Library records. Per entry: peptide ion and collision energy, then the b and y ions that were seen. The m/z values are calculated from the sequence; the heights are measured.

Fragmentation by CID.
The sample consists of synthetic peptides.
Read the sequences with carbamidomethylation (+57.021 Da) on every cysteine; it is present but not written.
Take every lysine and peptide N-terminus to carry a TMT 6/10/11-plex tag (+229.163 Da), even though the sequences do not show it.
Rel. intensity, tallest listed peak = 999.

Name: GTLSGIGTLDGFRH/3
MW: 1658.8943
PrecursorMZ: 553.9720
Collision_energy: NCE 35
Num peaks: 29
156.077 20 y(1)
230.127 40 y(3)^2
258.638 140 y(4)^2
312.178 50 y(2)
316.151 50 y(5)^2
372.693 60 y(6)^2
388.239 30 b(2)
423.217 80 y(7)^2
451.728 300 y(8)^2
459.246 200 y(3)
501.323 110 b(3)
508.270 60 y(9)^2
516.268 430 y(4)
580.296 20 y(11)^2
588.355 60 b(4)
631.295 599 y(5)
636.838 40 y(12)^2
645.377 420 b(5)
687.362 559 y(13)^2
744.379 390 y(6)
752.920 999 b(13)^2
758.461 290 b(6)
815.482 150 b(7)
845.426 70 y(7)
902.448 180 y(8)
916.530 110 b(8)
1029.614 10 b(9)
1144.641 60 b(10)
1201.663 10 b(11)

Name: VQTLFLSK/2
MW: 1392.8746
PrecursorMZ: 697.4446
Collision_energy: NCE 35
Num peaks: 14
329.239 480 b(1)
376.276 290 y(1)
457.297 490 b(2)
463.308 749 y(2)
558.345 509 b(3)
576.392 629 y(3)
671.429 709 b(4)
723.460 999 y(4)
818.497 709 b(5)
836.544 500 y(5)
931.581 500 b(6)
937.592 649 y(6)
1018.613 230 b(7)
1065.651 879 y(7)

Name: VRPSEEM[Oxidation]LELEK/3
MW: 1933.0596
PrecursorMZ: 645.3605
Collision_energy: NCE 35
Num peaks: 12
376.276 307 y(1)
399.737 154 b(5)^2
464.258 384 b(6)^2
505.318 538 y(2)
537.776 307 b(7)^2
594.318 154 b(8)^2
618.402 999 y(3)
658.840 307 b(9)^2
715.382 154 b(10)^2
747.445 384 y(4)
779.903 230 b(11)^2
860.529 154 y(5)

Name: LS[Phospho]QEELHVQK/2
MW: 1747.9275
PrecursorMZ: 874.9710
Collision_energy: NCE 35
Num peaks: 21
343.254 320 b(1)
376.276 799 y(1)
504.334 829 y(2)
510.253 100 b(2)
573.773 50 b(7)^2
603.403 799 y(3)
638.311 80 b(3)
687.337 310 b(9)^2
703.848 30 y(9)^2
740.462 999 y(4)
767.354 340 b(4)
853.546 839 y(5)
896.396 340 b(5)
982.588 689 y(6)
1009.480 589 b(6)
1111.631 420 y(7)
1146.539 290 b(7)
1239.689 559 y(8)
1245.608 330 b(8)
1373.666 310 b(9)
1406.688 70 y(9)

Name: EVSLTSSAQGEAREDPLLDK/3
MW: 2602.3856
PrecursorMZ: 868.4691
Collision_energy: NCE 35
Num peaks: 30
359.213 40 b(1)
376.276 150 y(1)
458.281 30 b(2)
491.303 30 y(2)
545.313 30 b(3)
604.387 20 y(3)
643.369 60 y(9)^2
658.397 30 b(4)
736.401 10 y(11)^2
759.445 30 b(5)
773.407 20 b(13)^2
814.524 460 y(5)
835.949 20 y(13)^2
837.928 40 b(14)^2
846.477 20 b(6)
895.442 999 b(15)^2
922.981 20 y(15)^2
929.551 20 y(6)
973.505 40 y(16)^2
1000.510 10 b(17)^2
1004.546 10 b(8)
1057.052 30 b(18)^2
1058.593 20 y(7)
1073.563 60 y(18)^2
1114.566 290 b(19)^2
1123.097 70 y(19)^2
1132.605 30 b(9)
1214.694 20 y(8)
1318.669 40 b(11)
1789.877 10 b(15)

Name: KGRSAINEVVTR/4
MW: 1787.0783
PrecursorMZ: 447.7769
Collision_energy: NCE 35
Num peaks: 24
175.119 184 y(1)
267.522 105 b(3)^3
276.167 184 y(2)
296.532 105 b(4)^3
320.211 131 b(5)^3
322.728 26 b(2)^2
357.906 131 b(6)^3
375.235 868 y(3)
395.920 736 b(7)^3
438.935 999 b(8)^3
471.957 946 b(9)^3
474.303 500 y(4)
479.814 53 b(5)^2
504.980 289 b(10)^3
536.356 79 b(6)^2
538.663 210 b(11)^3
593.377 368 b(7)^2
601.336 53 y(11)^2
603.346 184 y(5)
644.450 79 b(2)
657.898 736 b(8)^2
707.433 552 b(9)^2
717.389 131 y(6)
756.967 131 b(10)^2

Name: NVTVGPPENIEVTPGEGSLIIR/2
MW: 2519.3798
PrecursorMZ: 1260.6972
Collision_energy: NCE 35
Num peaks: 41
443.282 210 b(2)
514.371 10 y(4)
544.329 450 b(3)
571.332 30 y(11)^2
601.403 60 y(5)
635.854 10 y(12)^2
643.398 509 b(4)
658.425 310 y(6)
692.396 20 y(13)^2
700.419 519 b(5)
749.417 20 y(14)^2
787.467 40 y(7)
797.472 50 b(6)
813.938 20 y(15)^2
844.489 100 y(8)
862.465 30 y(16)^2
894.525 40 b(7)
910.991 120 y(17)^2
939.502 30 y(18)^2
941.541 969 y(9)
1023.567 180 b(8)
1039.560 10 y(20)^2
1042.589 589 y(10)
1089.094 20 y(21)^2
1137.610 160 b(9)
1141.658 360 y(11)
1250.694 20 b(10)
1270.700 180 y(12)
1379.737 300 b(11)
1383.784 140 y(13)
1478.805 320 b(12)
1497.827 250 y(14)
1579.853 350 b(13)
1626.870 40 y(15)
1676.906 20 b(14)
1723.922 160 y(16)
1820.975 569 y(17)
1862.970 110 b(16)
1877.997 999 y(18)
1919.991 10 b(17)
1977.065 170 y(19)

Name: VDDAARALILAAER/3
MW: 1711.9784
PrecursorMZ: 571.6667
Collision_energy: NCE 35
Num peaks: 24
175.119 100 y(1)
329.239 40 b(1)
375.199 30 y(3)
429.238 210 b(6)^2
444.266 320 b(2)
446.236 110 y(4)
464.756 30 b(7)^2
506.817 50 y(9)^2
521.298 80 b(8)^2
542.335 40 y(10)^2
559.292 999 b(3)
577.854 969 y(11)^2
630.330 80 b(4)
634.382 200 b(10)^2
635.367 689 y(12)^2
669.901 370 b(11)^2
672.404 180 y(6)
692.881 100 y(13)^2
701.367 60 b(5)
705.419 390 b(12)^2
769.941 769 b(13)^2
785.488 130 y(7)
856.525 190 y(8)
857.468 100 b(6)

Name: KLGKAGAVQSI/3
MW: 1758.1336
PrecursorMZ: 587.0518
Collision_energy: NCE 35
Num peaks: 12
219.134 55 y(2)
294.218 83 b(1)^2
350.760 55 b(2)^2
557.899 111 b(4)^2
593.418 55 b(5)^2
621.929 111 b(6)^2
657.447 444 b(7)^2
706.981 610 b(8)^2
757.534 83 b(3)
771.011 999 b(9)^2
814.527 166 b(10)^2
1059.636 28 y(9)

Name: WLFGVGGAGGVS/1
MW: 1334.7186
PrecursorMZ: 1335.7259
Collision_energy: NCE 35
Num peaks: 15
416.250 120 b(1)
529.334 240 b(2)
603.310 10 y(8)
660.331 20 y(9)
676.402 360 b(3)
733.423 509 b(4)
807.400 40 y(10)
832.492 669 b(5)
889.513 270 b(6)
920.484 40 y(11)
946.535 350 b(7)
1017.572 500 b(8)
1074.593 240 b(9)
1131.615 579 b(10)
1230.683 999 b(11)

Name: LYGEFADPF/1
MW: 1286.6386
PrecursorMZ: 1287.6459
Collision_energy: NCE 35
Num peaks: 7
506.318 20 b(2)
563.339 10 b(3)
692.382 50 b(4)
839.450 60 b(5)
910.487 80 b(6)
1025.514 999 b(7)
1122.567 10 b(8)